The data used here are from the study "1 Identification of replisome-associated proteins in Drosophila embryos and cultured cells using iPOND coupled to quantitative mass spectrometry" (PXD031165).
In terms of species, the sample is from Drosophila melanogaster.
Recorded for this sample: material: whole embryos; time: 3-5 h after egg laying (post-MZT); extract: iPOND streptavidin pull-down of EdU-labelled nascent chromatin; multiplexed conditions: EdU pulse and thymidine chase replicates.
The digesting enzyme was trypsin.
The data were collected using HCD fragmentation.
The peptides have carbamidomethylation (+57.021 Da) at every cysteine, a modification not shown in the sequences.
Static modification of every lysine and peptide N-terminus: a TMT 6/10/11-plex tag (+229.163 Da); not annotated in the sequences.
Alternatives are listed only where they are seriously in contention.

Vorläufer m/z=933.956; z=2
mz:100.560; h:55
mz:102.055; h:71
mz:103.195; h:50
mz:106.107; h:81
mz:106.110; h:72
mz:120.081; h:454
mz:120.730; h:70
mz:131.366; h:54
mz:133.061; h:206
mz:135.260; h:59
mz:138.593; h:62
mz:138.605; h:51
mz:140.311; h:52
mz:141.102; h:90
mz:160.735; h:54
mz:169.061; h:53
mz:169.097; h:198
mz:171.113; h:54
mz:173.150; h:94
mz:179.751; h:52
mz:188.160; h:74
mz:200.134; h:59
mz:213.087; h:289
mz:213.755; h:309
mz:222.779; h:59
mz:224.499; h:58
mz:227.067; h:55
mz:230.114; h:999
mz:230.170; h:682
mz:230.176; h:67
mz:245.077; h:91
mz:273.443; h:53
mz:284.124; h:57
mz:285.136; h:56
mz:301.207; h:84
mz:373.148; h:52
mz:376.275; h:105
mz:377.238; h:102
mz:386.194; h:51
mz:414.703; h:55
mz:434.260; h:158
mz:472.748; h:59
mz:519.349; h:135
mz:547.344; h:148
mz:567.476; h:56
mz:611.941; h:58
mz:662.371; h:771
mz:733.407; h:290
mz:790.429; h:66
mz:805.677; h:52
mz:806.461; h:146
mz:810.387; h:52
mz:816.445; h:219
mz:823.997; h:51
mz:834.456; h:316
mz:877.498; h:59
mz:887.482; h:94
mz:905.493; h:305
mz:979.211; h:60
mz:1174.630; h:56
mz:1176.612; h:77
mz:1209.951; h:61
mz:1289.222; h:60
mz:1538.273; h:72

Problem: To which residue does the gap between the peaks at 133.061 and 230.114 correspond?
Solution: Measured gap 97.053 versus residue mass 97.053: a match to proline (P).

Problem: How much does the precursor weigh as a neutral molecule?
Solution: (m/z − 1.00728) × 2 = 1865.897 Da.

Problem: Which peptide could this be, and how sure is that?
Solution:
#1 FGLDATAVGDEGGFAPN	near certain, 99%

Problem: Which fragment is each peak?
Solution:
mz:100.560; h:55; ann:?
mz:102.055; h:71; ann:immonium E
mz:103.195; h:50; ann:?
mz:106.107; h:81; ann:?
mz:106.110; h:72; ann:?
mz:120.081; h:454; ann:immonium F
mz:120.730; h:70; ann:?
mz:131.366; h:54; ann:?
mz:133.061; h:206; ann:y1
mz:135.260; h:59; ann:?
mz:138.593; h:62; ann:?
mz:138.605; h:51; ann:?
mz:140.311; h:52; ann:?
mz:141.102; h:90; ann:internal AP-CO
mz:160.735; h:54; ann:?
mz:169.061; h:53; ann:?
mz:169.097; h:198; ann:internal AP
mz:171.113; h:54; ann:internal GL
mz:173.150; h:94; ann:?
mz:179.751; h:52; ann:?
mz:188.160; h:74; ann:?
mz:200.134; h:59; ann:?
mz:213.087; h:289; ann:y2-NH3
mz:213.755; h:309; ann:?
mz:222.779; h:59; ann:?
mz:224.499; h:58; ann:?
mz:227.067; h:55; ann:internal DE-H2O
mz:230.114; h:999; ann:y2
mz:230.170; h:682; ann:intact tag
mz:230.176; h:67; ann:?
mz:245.077; h:91; ann:internal DE
mz:273.443; h:53; ann:?
mz:284.124; h:57; ann:y3-NH3
mz:285.136; h:56; ann:?
mz:301.207; h:84; ann:?
mz:373.148; h:52; ann:?
mz:376.275; h:105; ann:?
mz:377.238; h:102; ann:b1
mz:386.194; h:51; ann:?
mz:414.703; h:55; ann:?
mz:434.260; h:158; ann:b2
mz:472.748; h:59; ann:?
mz:519.349; h:135; ann:a3
mz:547.344; h:148; ann:b3
mz:567.476; h:56; ann:?
mz:611.941; h:58; ann:?
mz:662.371; h:771; ann:b4
mz:733.407; h:290; ann:b5
mz:790.429; h:66; ann:?
mz:805.677; h:52; ann:?
mz:806.461; h:146; ann:a6
mz:810.387; h:52; ann:?
mz:816.445; h:219; ann:b6-H2O
mz:823.997; h:51; ann:?
mz:834.456; h:316; ann:b6
mz:877.498; h:59; ann:a7
mz:887.482; h:94; ann:b7-H2O
mz:905.493; h:305; ann:b7
mz:979.211; h:60; ann:?
mz:1174.630; h:56; ann:?
mz:1176.612; h:77; ann:b10
mz:1209.951; h:61; ann:?
mz:1289.222; h:60; ann:?
mz:1538.273; h:72; ann:?

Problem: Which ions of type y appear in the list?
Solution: y1 and y2.

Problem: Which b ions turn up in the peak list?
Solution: b1, b2, b3, b4, b5, b6, b7 and b10.

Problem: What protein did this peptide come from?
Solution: Enolase (Eno, P15007), residues 267 to 283.

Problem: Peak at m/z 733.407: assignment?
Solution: That peak, m/z 733.407, is b5: the first 5 residues (FGLDA), charge 1+.